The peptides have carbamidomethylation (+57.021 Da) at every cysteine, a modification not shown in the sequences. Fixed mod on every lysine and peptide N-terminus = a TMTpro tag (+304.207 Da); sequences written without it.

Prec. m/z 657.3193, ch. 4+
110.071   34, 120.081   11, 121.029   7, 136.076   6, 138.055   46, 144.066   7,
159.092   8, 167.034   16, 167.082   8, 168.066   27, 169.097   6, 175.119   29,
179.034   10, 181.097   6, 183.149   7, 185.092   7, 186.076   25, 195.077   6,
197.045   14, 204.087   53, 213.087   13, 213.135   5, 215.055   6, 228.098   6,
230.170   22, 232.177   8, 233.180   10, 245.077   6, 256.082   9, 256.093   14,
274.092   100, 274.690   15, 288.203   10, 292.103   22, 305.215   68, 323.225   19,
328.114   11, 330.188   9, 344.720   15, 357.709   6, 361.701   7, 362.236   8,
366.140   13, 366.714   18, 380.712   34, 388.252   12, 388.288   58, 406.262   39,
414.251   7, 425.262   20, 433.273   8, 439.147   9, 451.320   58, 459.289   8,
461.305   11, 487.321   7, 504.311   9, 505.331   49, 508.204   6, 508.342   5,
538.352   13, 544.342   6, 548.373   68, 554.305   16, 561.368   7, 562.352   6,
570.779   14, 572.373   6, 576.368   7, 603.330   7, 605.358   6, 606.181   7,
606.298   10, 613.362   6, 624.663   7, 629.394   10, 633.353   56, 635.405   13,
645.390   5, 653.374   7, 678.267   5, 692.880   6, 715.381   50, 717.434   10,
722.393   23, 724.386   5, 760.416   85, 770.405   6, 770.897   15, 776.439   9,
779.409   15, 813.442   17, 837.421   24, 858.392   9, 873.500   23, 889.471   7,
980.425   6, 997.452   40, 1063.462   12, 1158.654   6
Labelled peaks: [(175.119, "y1+"), (288.203, "y2+"), (425.262, "y3+"), (213.135, "y3++"), (554.305, "y4+"), (653.374, "y5+"), (406.262, "b1+"), (505.331, "b2+"), (576.368, "b3+"), (858.392, "b5+"), (722.393, "y6-H3PO4+"), (361.701, "y6-H3PO4++"), (837.421, "y7-H3PO4+"), (997.452, "y8-H3PO4+"), (715.381, "y9-H3PO4++"), (779.409, "y10-H3PO4++"), (487.321, "b2-H2O+"), (645.390, "b4-H3PO4+"), (760.416, "b5-H3PO4+"), (873.500, "b6-H3PO4+"), (717.434, "b8-H3PO4++"), (548.373, "a3+"), (110.071, "imm. H"), (305.215, "tag ion")]
Best hit: TVAS[Phospho]DLQKCDS[Phospho]VEHLR 99%
Chemical formula: C92[13C]14H180N26[15N]4O40P2S
Calculated mass: 2625.2520 Da
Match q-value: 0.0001
Protein match: SH3 domain-binding protein 5-like (SH3BP5L, Q7L8J4)
Measured neutral mass: 2625.248 Da
Stretches of unproven order: S4-D5, L6-S11

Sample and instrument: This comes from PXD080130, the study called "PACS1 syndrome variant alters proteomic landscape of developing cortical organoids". Sample organism: Homo sapiens. The sample: material: cortical organoids. For digestion, trypsin was used. These are HCD spectra acquired on Orbitrap Fusion Lumos.